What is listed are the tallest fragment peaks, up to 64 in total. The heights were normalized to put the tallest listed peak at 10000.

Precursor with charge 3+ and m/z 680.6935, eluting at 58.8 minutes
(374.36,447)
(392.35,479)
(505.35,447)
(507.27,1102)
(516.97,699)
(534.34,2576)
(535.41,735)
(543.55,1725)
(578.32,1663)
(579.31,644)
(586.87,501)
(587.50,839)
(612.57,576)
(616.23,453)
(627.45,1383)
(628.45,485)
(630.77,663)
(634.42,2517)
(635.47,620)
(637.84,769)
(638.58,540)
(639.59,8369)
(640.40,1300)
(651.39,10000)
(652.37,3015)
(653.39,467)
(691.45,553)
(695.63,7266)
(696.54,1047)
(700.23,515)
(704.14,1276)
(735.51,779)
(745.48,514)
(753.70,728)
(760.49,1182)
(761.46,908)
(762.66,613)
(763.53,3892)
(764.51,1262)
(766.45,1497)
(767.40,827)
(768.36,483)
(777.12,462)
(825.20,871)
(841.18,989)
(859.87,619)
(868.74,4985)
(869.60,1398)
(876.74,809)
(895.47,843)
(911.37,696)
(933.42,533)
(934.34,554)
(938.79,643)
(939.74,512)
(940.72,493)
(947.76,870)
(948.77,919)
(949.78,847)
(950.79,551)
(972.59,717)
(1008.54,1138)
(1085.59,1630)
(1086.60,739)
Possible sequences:
#1 (+304.21)-SLEELRLEDYQANR: secure
Calculated monoisotopic mass: 2039.0590 Da
Backbone bonds with an ion: 11 of 13
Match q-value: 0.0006
Protein: Nuclear pore complex protein Nup98-Nup96 (Nup98, P49793)
Protein positions: 199-212
Stretches of unproven order: L5-R6, N13-R14
Assignments:
(374.36,447) "unassigned"
(392.35,479) "b1"
(505.35,447) "b2"
(507.27,1102) "unassigned"
(516.97,699) "b6++"
(534.34,2576) "unassigned"
(535.41,735) "unassigned"
(543.55,1725) "unassigned"
(578.32,1663) "unassigned"
(579.31,644) "unassigned"
(586.87,501) "unassigned"
(587.50,839) "unassigned"
(612.57,576) "unassigned"
(616.23,453) "unassigned"
(627.45,1383) "unassigned"
(628.45,485) "unassigned"
(630.77,663) "unassigned"
(634.42,2517) "b3"
(635.47,620) "b3 iso1"
(637.84,769) "b8++"
(638.58,540) "unassigned"
(639.59,8369) "y10++"
(640.40,1300) "unassigned"
(651.39,10000) "y5"
(652.37,3015) "y5 iso1"
(653.39,467) "unassigned"
(691.45,553) "unassigned"
(695.63,7266) "b9++"
(696.54,1047) "unassigned"
(700.23,515) "unassigned"
(704.14,1276) "y11++"
(735.51,779) "a4"
(745.48,514) "b4-H2O"
(753.70,728) "unassigned"
(760.49,1182) "unassigned"
(761.46,908) "unassigned"
(762.66,613) "unassigned"
(763.53,3892) "b4"
(764.51,1262) "b4 iso1"
(766.45,1497) "y6"
(767.40,827) "y6 iso1"
(768.36,483) "unassigned"
(777.12,462) "b10++"
(825.20,871) "y13++"
(841.18,989) "b11++"
(859.87,619) "unassigned"
(868.74,4985) "unassigned"
(869.60,1398) "unassigned"
(876.74,809) "b12++"
(895.47,843) "y7"
(911.37,696) "unassigned"
(933.42,533) "unassigned"
(934.34,554) "unassigned"
(938.79,643) "unassigned"
(939.74,512) "unassigned"
(940.72,493) "unassigned"
(947.76,870) "unassigned"
(948.77,919) "unassigned"
(949.78,847) "unassigned"
(950.79,551) "unassigned"
(972.59,717) "unassigned"
(1008.54,1138) "y8"
(1085.59,1630) "unassigned"
(1086.60,739) "unassigned"

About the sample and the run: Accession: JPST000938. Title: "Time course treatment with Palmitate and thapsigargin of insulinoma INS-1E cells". Origin (species): Rattus rattus. Sample conditions: material: INS-1E insulinoma cells; strain: INS-1E. Enzyme used for proteolysis: trypsin. Peptides were fragmented with CID and the spectra were recorded on LTQ Orbitrap Velos. MS2 resolution: low (0.5 m/z tolerance).